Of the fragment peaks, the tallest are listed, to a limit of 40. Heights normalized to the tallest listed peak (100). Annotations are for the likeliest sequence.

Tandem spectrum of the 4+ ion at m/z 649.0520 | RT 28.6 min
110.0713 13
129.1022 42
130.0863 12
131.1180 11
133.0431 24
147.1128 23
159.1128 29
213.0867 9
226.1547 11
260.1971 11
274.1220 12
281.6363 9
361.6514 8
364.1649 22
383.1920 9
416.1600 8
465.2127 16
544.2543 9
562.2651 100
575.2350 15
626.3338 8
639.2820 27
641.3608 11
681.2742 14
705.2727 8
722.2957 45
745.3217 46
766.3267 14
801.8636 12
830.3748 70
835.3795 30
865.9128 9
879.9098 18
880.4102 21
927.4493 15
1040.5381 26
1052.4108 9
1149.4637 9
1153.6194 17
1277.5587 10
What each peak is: 147.1128 = y1 | 364.1649 = y3 | 465.2127 = y4 | 562.2651 = y5 | 281.6363 = y5++ | 722.2957 = y6 | 361.6514 = y6++ | 835.3795 = y7 | 226.1547 = b2 | 1277.5587 = b12 | 639.2820 = b12++ | 745.3217 = b14++ | 801.8636 = b15++ | 830.3748 = b16++ | 879.9098 = b17++ | 129.1022 = y1-H2O | 130.0863 = y1-NH3 | 544.2543 = y5-H2O | 705.2727 = y6-NH3 | 927.4493 = b18-H2O++ | 213.0867 = int PD | 274.1220 = int C[+57.0215]L | 383.1920 = int PDLG | 416.1600 = int C[+57.0215]PTG | 110.0713 = imm H | 133.0431 = imm C(cam) | 880.4102 = b17++ isotope
Likeliest peptide: KPPDADGC[+57.0215]LHADPDLGVLC[+57.0215]PTGC[+57.0215]K
Match confidence: probable
Modifications: carbamidomethylation on C8, carbamidomethylation on C19 and carbamidomethylation on C23
Theoretical neutral mass: 2592.1771 Da
Mass error: +0.7 ppm
Intensity explained: 78%
Precursor neutral mass: 2592.179 Da

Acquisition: The sample was digested using trypsin. Spectrometer: Q Exactive.